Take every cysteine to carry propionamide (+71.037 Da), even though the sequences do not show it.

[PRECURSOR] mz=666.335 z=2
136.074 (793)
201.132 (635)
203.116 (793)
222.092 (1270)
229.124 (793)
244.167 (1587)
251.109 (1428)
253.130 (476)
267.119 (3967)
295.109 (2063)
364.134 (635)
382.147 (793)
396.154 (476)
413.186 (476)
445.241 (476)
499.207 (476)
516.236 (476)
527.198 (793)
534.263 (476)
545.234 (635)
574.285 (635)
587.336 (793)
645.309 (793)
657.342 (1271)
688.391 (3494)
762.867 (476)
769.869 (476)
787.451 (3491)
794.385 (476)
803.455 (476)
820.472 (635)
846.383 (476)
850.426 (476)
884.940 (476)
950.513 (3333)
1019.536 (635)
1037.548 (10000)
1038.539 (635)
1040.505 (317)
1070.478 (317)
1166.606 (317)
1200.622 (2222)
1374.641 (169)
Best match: MYSYVTTELPK [probable, 90%]
Modifications: none
Molecular formula: C61H94N12O19S
Share of listed intensity explained: 68%
Backbone bonds with an ion: 8 of 10
Protein match: S-formylglutathione hydrolase (esd, A0A8P4K8E5)
Organism: Dicentrarchus labrax
Residues the ladder does not order: E8-L9, P10-K11
Assigned peaks:
- imm. Y, 136.07
- y2, 244.17
- a2, 267.12
- b2, 295.11
- b3-H2O, 364.13
- b3, 382.15
- b4-H2O, 527.20
- y5, 587.34
- y6, 688.39
- y7, 787.45
- b7, 846.38
- y8, 950.51
- y9-H2O, 1019.54
- y9, 1037.55
- b9-H2O, 1070.48
- y10, 1200.62

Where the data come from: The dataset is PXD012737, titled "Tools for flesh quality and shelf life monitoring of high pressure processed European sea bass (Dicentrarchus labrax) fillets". Sample: Dicentrarchus labrax. Sample conditions: run type: pooled QC. Protein digestion was performed with trypsin. Measured on TripleTOF 5600.